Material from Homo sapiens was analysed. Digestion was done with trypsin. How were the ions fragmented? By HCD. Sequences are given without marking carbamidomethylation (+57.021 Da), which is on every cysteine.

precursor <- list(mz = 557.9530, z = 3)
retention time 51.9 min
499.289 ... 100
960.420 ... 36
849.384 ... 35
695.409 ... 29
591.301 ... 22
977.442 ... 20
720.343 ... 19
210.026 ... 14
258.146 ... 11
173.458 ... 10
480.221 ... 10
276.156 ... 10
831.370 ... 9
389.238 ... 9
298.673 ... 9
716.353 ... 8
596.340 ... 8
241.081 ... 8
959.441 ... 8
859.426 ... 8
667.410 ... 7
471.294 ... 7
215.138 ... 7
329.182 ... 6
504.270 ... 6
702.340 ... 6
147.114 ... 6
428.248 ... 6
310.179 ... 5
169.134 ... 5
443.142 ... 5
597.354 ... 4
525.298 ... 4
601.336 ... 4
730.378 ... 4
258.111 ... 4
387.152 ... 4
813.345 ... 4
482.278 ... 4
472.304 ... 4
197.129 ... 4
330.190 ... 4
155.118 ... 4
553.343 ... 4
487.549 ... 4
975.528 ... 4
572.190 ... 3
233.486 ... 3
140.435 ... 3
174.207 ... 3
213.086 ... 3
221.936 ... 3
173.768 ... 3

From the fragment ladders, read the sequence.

A precursor at m/z 557.9530 with charge 3+ means a neutral mass of 1670.837 Da.

For the y series, read from the C-terminus and start from water plus a proton (19.018):
y1 147.114: +128.096 = K
y2 276.156: +129.042 = E
y3 389.238: +113.082 = L/I
y4 504.270: +115.032 = D
y5 591.301: +87.031 = S
y6 720.343: +129.042 = E
y7 849.384: +129.041 = E
y8 977.442: +128.058 = Q
From the final y ion to the full peptide (MH+): 694.40 = a gap, not read here

Series: b; read from: N-terminus; start: a proton (1.007):
b2 258.146: +257.139 = maybe E + K, or R + T; order not shown
b3 329.182: +71.036 = A
b4 428.248: +99.066 = V
b5 499.289: +71.041 = A
b6 596.340: +97.051 = P
b7 695.409: +99.069 = V

Combined: [gap 257.139]AVAPVQEESDLEK. These steps give only the mass of each gap. Each L may be isoleucine.

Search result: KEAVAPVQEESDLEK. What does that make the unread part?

257.139: KE, 257.138 by calculation
Its calculated mass is 1670.836 Da, and the precursor gives 1670.837.

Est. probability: 0.99
Peaks accounted for: 147.114 y1, 169.134 PV-CO internal, 197.129 PV internal, 258.111 QE internal, 258.146 b2, 276.156 y2, 298.673 b6^2, 329.182 b3, 387.152 QEE internal, 389.238 y3, 428.248 b4, 471.294 a5, 480.221 y8-H2O^2, 499.289 b5, 504.270 y4, 591.301 y5, 596.340 b6, 667.410 a7, 695.409 b7, 702.340 y6-H2O, 720.343 y6, 831.370 y7-H2O, 849.384 y7, 959.441 y8-H2O, 960.420 y8-NH3, 977.442 y8